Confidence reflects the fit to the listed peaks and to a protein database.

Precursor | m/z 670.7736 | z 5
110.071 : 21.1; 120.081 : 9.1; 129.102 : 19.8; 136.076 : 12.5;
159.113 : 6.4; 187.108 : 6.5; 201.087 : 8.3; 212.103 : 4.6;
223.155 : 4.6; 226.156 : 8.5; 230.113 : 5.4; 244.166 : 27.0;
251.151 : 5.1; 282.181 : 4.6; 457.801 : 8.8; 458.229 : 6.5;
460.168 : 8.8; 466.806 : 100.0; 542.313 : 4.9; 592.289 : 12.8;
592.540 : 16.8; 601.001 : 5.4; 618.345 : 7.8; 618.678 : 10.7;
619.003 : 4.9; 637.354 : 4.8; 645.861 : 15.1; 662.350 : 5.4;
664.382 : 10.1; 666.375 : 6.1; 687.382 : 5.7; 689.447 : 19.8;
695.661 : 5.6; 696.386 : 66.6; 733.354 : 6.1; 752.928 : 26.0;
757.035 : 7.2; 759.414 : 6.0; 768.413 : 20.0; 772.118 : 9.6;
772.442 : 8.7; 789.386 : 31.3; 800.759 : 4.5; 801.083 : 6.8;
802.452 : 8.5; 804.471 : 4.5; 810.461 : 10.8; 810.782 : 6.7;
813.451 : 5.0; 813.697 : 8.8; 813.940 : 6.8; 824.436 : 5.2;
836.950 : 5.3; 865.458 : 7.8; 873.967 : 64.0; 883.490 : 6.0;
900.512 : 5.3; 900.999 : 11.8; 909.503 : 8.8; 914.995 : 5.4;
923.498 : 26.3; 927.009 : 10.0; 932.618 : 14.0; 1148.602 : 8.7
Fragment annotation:
  129.102 y_1-H2O
  136.076 Imm-Y
  159.113 a_2
  187.108 b_2
  212.103 internal-PN
  226.156 y_2-H2O
  230.113 internal-TQ
  244.166 y_2
  282.181 b_3-H2O
  460.168 internal-TQDD
  466.806 y_8(2+)
  637.354 y_11-NH3(2+)
  645.861 y_11(2+)
  687.382 b_18(3+)
  689.447 internal-PRPLPK
  696.386 y_12(2+)
  752.928 y_13(2+)
  759.414 b_13-H2O(2+)
  768.413 b_13(2+)
  865.458 b_15-NH3(2+)
  873.967 b_15(2+)
  914.995 b_16-NH3(2+)
  923.498 b_16(2+)
Candidates, best first:
#1 VSLEKLSLYMRQSPNVLTQDDPRPLPKPK | fairly confident, 90%
Mods: none
Molecular formula: C149H249N41O44S
Monoisotopic mass: 3348.8228 Da
Mass error: +2.6 ppm
Bonds covered: 8 of 28
Organism: Akkermansia muciniphila
Neutral mass: 3348.832 Da
Order taken from the database: V1-S2, L3-S13, P14-N15, Q19-D21, P22-K27, P28-K29

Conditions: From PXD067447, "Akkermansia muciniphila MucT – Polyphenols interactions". The specimen is from Akkermansia muciniphila ATCC BAA-835. Cell pellets lysed by sonication in Tris buffer, proteins reduced, alkylated and trypsin digested; peptides analysed by nanoLC-MS/MS on an nLC1000 with an Orbitrap Exploris 480. The sample was digested using trypsin. MS2 spectra: HCD, acquired on Orbitrap Exploris 480.